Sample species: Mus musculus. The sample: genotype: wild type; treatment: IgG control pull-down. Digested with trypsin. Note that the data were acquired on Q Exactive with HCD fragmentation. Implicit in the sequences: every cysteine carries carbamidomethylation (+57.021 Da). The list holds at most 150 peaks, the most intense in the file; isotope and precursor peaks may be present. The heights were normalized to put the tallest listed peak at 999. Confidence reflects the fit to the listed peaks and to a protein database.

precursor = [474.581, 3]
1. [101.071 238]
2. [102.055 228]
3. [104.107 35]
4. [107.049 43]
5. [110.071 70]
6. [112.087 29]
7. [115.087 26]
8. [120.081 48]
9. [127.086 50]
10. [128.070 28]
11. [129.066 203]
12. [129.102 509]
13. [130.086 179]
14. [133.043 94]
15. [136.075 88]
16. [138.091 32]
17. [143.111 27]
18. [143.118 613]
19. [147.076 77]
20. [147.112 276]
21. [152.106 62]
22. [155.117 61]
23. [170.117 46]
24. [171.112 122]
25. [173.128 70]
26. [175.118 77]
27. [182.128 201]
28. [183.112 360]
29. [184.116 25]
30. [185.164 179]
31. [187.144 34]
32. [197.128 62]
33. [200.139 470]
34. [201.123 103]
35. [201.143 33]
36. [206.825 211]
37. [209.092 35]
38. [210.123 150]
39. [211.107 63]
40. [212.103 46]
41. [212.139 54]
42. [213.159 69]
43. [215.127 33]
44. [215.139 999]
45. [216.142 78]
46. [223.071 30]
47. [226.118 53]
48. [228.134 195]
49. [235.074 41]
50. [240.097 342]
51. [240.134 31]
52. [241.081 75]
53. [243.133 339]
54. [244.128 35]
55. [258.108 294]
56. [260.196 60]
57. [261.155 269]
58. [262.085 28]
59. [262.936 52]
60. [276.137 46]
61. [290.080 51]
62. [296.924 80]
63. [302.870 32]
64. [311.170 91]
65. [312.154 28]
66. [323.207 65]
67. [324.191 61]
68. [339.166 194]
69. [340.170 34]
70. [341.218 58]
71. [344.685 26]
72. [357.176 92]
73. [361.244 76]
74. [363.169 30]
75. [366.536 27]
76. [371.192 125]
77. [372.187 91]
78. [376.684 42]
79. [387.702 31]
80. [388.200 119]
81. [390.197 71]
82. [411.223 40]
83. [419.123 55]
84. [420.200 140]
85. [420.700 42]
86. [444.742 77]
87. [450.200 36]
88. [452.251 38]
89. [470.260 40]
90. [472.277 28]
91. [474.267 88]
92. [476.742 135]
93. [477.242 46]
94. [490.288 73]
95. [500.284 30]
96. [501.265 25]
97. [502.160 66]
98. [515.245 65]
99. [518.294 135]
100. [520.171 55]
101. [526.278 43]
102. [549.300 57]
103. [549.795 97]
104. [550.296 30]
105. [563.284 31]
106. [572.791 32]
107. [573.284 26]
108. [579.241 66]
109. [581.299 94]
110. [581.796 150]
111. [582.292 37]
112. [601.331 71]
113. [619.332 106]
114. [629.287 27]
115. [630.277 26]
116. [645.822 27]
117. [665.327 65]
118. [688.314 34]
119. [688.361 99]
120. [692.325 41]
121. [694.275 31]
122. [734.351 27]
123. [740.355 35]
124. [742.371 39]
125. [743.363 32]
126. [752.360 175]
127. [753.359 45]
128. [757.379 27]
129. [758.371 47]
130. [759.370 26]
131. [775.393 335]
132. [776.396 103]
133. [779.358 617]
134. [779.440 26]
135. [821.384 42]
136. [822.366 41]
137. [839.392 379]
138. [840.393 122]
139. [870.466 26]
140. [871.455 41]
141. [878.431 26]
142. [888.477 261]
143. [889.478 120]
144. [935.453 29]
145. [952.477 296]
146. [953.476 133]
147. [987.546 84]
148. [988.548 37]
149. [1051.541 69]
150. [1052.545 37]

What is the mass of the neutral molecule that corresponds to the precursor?
Taking the proton mass 1.00728 off the m/z and then multiplying by 3 gives 1420.721 Da.

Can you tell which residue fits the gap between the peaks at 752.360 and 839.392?
Gap of 87.032 observed, consistent with residue mass 87.032 for serine (S).

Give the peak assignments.
101.071 [imm. Q], 102.055 [imm. E], 129.102 [y1-H2O+], 130.086 [y1-NH3+], 147.112 [y1+], 215.139 [a2+], 216.142 [a2+ iso1], 243.133 [b2+], 244.128 [y2-NH3+], 261.155 [y2+], 339.166 [internal EQV-H2O], 340.170 [internal EQV-H2O iso1], 341.218 [internal QVL], 344.685 [y6-CH4SO++], 357.176 [internal EQV], 363.169 [internal SM[Oxidation]K], 371.192 [b3+], 372.187 [y3-H2O+], 376.684 [y6++], 388.200 [y7-CH4SO++], 390.197 [y3+], 420.200 [y7++], 420.700 [y7++ iso1], 444.742 [y8-CH4SO++], 450.200 [internal SSM[Oxidation]K], 452.251 [b4-H2O+], 470.260 [b4+], 476.742 [y8++], 477.242 [y8++ iso1], 500.284 [y4-H2O+], 501.265 [y4-NH3+], 518.294 [y4+], 526.278 [y9++], 581.299 [b10++], 581.796 [y10-NH3++], 582.292 [y10-NH3++ iso1], 601.331 [y5-CH4SO+], 645.822 [y11-H2O++], 665.327 [y5+], 688.361 [y6-CH4SO+], 734.351 [y6-H2O+], 752.360 [y6+], 753.359 [y6+ iso1], 775.393 [y7-CH4SO+], 776.396 [y7-CH4SO+ iso1], 821.384 [y7-H2O+], 822.366 [y7-NH3+], 839.392 [y7+], 840.393 [y7+ iso1], 888.477 [y8-CH4SO+], 889.478 [y8-CH4SO+ iso1], 935.453 [y8-NH3+], 952.477 [y8+], 953.476 [y8+ iso1], 987.546 [y9-CH4SO+], 988.548 [y9-CH4SO+ iso1], 1051.541 [y9+], 1052.545 [y9+ iso1]

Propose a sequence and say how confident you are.
LEQVLSSM[Oxidation]KENK, secure

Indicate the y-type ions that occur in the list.
y1, y2, y3, y4, y5, y6, y7, y8 and y9.

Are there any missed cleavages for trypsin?
Missed cleavages: 1; C-terminal to K9.

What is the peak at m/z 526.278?
The ion y9++ gives the peak at m/z 526.278; it corresponds to the last 9 residues (VLSSMKENK), charge 2+.

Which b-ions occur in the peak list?
b2, b3, b4 and b10.